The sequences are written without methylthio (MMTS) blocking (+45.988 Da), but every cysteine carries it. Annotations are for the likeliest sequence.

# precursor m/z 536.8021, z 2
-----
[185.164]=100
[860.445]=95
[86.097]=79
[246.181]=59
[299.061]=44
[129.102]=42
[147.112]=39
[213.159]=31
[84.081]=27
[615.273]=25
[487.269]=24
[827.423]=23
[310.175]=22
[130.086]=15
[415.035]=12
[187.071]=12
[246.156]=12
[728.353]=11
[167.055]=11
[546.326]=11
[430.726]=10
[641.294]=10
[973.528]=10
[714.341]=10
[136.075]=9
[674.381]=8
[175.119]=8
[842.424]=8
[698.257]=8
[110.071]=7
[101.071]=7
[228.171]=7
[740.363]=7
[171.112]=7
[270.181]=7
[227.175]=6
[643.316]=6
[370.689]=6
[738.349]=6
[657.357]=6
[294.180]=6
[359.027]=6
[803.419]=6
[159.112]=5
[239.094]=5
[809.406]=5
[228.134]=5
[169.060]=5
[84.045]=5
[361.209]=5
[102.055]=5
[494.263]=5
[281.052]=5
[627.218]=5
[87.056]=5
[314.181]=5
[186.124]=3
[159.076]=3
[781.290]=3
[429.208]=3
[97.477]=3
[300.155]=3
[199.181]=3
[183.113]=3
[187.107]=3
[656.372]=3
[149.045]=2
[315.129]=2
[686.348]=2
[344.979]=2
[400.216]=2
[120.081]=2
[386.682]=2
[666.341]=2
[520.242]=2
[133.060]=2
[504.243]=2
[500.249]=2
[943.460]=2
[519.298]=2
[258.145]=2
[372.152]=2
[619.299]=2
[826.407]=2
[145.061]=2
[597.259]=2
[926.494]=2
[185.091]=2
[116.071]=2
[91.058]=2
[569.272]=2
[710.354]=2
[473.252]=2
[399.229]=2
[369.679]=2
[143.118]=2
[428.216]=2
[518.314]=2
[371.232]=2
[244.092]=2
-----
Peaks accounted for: 147.112: y1 | 246.181: y2 | 361.209: y3 | 546.326: y5 | 674.381: y6 | 803.419: y7 | 860.445: y8 | 430.726: y8^2+ | 973.528: y9 | 487.269: y9^2+ | 213.159: b2 | 270.181: b3 | 827.423: b8 | 926.494: b9 | 129.102: y1-H2O | 130.086: y1-NH3 | 228.171: y2-H2O | 656.372: y6-H2O | 657.357: y6-NH3 | 809.406: b8-H2O | 185.164: a2 | 143.118: int. LG-CO | 159.076: int. GE-CO | 169.060: int. GE-H2O | 171.112: int. LG | 186.124: int. GK | 187.071: int. GE | 300.155: int. LGE | 314.181: int. QGK | 315.129: int. GEQ | 372.152: int. GEQG | 400.216: int. GKDV | 428.216: int. LGEQ | 429.208: int. QGKD | 84.045: Imm-E-H2O | 84.081: Imm-K-NH3 | 86.097: Imm-L/I | 101.071: Imm-Q | 102.055: Imm-E
Ranking:
1. VLGEQGKDVK (prob. 0.99)
Molecular formula: C46H81N13O16; Calculated mass: 1071.5924 Da; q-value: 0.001; Precursor neutral mass: 1071.590 Da; Order not shown by the fragments: G6-K7

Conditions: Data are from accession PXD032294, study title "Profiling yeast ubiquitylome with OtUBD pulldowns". Biological source: Saccharomyces cerevisiae. Recorded for this sample: material: whole cell lysate, affinity pulldown eluate; medium: YPD; time: mid-exponential phase. Enzyme: trypsin. Measurements were performed with Q Exactive as the instrument.